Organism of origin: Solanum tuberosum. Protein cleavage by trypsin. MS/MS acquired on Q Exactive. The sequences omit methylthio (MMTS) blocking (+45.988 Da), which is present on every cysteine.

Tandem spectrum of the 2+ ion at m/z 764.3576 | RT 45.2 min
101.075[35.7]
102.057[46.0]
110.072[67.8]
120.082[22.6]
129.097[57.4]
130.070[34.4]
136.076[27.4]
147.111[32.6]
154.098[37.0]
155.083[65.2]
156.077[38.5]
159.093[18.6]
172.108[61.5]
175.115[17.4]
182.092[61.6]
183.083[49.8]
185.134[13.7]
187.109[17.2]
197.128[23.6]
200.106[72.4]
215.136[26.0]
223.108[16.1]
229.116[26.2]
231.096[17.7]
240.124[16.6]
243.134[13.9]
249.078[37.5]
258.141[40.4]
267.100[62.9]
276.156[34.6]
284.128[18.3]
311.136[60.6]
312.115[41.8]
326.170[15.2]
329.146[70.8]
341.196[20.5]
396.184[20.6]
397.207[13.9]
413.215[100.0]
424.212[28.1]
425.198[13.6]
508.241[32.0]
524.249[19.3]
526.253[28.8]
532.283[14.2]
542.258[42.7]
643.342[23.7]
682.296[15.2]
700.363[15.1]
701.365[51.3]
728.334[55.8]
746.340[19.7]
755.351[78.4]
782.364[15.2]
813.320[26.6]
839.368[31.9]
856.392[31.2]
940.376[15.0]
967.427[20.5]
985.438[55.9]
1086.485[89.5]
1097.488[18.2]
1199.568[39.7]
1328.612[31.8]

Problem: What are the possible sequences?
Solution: {"QAELTEQWEHEK": 0.99}

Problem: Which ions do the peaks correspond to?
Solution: y1 147.111, y2 276.156, y3 413.215, y4 542.258, y5 728.334, y6 856.392, y7 985.438, y8 1086.485, y9 1199.568, y10 1328.612, b2 200.106, b3 329.146, y3-NH3 396.184, y4-H2O 524.249, y6-NH3 839.368, y7-H2O 967.427, b2-H2O 182.092, b3-H2O 311.136, b5-NH3 526.253, b7-H2O 782.364, b9-H2O 1097.488, b11-H2O(2+) 682.296, a2 172.108, p-H2O(2+) 755.351, int TE 231.096, int EL 243.134, H immonium 110.072, W immonium 159.093

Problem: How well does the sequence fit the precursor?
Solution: The error is +0.3 ppm, given a calculated m/z of 764.3573.

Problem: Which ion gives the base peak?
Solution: Peak m/z 413.215 -> y3: the last 3 residues (HEK), charge 1+.

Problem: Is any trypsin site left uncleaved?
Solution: The peptide contains none.